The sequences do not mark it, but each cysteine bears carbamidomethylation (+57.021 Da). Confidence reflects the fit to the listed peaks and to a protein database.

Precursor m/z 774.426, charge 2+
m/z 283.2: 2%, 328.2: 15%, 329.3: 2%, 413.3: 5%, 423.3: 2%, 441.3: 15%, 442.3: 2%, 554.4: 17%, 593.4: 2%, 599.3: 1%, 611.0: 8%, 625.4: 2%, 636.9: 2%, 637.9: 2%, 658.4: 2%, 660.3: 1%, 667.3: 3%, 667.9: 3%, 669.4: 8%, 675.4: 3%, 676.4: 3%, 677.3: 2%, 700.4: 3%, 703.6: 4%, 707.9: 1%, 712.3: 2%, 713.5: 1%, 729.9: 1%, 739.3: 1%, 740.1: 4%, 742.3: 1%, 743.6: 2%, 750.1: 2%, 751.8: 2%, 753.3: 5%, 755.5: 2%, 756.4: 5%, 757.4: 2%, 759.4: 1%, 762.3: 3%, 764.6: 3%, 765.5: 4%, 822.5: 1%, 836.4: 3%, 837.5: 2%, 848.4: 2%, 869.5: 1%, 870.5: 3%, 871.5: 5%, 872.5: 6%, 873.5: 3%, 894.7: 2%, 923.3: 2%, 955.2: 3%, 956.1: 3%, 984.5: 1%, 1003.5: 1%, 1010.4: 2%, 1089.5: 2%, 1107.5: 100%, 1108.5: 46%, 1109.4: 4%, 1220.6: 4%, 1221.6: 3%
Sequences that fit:
#1 TLLIPSSGGEGLTFR | near certain
Modified residues: none
Molecular formula: C69H114N18O22
Matched intensity: 66%
Backbone bonds with an ion: 5 of 14
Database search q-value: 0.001
Annotation:
m/z 283.2: 2% = unknown, 328.2: 15% = b3, 329.3: 2% = unknown, 413.3: 5% = a4, 423.3: 2% = unknown, 441.3: 15% = b4, 442.3: 2% = b4 13C, 554.4: 17% = y11^2, 593.4: 2% = y5, 599.3: 1% = unknown, 611.0: 8% = y12^2, 625.4: 2% = unknown, 636.9: 2% = unknown, 637.9: 2% = unknown, 658.4: 2% = unknown, 660.3: 1% = unknown, 667.3: 3% = y13^2, 667.9: 3% = unknown, 669.4: 8% = unknown, 675.4: 3% = unknown, 676.4: 3% = unknown, 677.3: 2% = unknown, 700.4: 3% = unknown, 703.6: 4% = unknown, 707.9: 1% = unknown, 712.3: 2% = unknown, 713.5: 1% = unknown, 729.9: 1% = unknown, 739.3: 1% = unknown, 740.1: 4% = unknown, 742.3: 1% = unknown, 743.6: 2% = unknown, 750.1: 2% = unknown, 751.8: 2% = unknown, 753.3: 5% = unknown, 755.5: 2% = unknown, 756.4: 5% = unknown, 757.4: 2% = unknown, 759.4: 1% = unknown, 762.3: 3% = y7-NH3, 764.6: 3% = unknown, 765.5: 4% = prec-H2O^2, 822.5: 1% = unknown, 836.4: 3% = y8, 837.5: 2% = unknown, 848.4: 2% = unknown, 869.5: 1% = unknown, 870.5: 3% = unknown, 871.5: 5% = unknown, 872.5: 6% = unknown, 873.5: 3% = unknown, 894.7: 2% = unknown, 923.3: 2% = unknown, 955.2: 3% = unknown, 956.1: 3% = unknown, 984.5: 1% = unknown, 1003.5: 1% = unknown, 1010.4: 2% = unknown, 1089.5: 2% = unknown, 1107.5: 100% = y11, 1108.5: 46% = y11 13C, 1109.4: 4% = unknown, 1220.6: 4% = y12, 1221.6: 3% = y12 13C

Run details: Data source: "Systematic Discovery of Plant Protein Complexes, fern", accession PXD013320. Species of origin: Ceratopteris richardii. Sample conditions: run type: fraction series; material: frond extract; extract: native extract, size exclusion chromatography. For digestion, trypsin was used. Measurements were performed with Orbitrap Fusion as the instrument. Fragment m/z values are accurate only to about 0.5.